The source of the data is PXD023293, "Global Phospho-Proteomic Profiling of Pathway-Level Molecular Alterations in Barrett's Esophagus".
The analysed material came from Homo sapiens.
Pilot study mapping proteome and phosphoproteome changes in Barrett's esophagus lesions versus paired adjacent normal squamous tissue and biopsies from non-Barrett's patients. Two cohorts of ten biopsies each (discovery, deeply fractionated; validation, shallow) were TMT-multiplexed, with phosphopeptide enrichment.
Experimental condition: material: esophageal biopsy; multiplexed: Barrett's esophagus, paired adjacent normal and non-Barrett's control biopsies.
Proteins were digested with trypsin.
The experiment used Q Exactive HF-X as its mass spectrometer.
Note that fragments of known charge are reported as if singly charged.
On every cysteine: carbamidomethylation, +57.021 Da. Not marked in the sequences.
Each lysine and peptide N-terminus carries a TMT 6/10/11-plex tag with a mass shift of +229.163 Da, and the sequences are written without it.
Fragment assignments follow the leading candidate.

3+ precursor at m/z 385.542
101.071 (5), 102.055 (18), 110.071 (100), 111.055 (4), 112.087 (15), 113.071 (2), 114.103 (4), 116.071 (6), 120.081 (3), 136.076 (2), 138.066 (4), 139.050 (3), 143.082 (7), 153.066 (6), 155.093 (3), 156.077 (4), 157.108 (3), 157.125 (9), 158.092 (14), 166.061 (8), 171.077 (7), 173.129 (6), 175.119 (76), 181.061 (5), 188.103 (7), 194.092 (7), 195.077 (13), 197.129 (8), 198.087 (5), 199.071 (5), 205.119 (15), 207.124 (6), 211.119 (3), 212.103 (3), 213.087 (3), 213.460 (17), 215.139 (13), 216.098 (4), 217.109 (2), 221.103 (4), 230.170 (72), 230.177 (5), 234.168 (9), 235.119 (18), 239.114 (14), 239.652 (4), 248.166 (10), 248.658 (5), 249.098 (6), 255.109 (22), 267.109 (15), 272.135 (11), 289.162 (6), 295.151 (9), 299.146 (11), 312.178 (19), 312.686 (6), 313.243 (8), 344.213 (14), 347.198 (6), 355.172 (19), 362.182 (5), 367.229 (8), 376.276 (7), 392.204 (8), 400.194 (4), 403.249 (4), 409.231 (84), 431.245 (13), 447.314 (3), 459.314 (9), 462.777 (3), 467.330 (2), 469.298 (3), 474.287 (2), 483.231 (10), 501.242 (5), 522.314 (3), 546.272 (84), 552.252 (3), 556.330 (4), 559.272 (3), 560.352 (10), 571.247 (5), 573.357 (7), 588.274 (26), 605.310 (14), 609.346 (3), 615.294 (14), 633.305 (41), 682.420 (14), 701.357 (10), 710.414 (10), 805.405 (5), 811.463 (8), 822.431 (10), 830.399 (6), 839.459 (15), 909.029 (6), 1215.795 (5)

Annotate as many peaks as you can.
  110.07 immonium H
  112.09 immonium R-NH3
  157.11 y1-H2O
  158.09 y1-NH3
  175.12 y1
  205.12 y3²⁺
  207.12 internal PH-CO
  230.17 tag ion
  235.12 internal PH
  295.15 y2-NH3
  312.18 y2
  344.21 b1
  392.20 y3-NH3
  403.25 a2
  409.23 y3
  431.25 b2
  522.31 y4
  546.27 b3
  605.31 a4
  609.35 y5
  615.29 b4-H2O
  633.31 b4

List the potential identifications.
NSDSLPHR
Estimated probability: 0.99

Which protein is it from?
N-alpha-acetyltransferase 15, NatA auxiliary subunit (NAA15, Q9BXJ9), residues 758 to 765.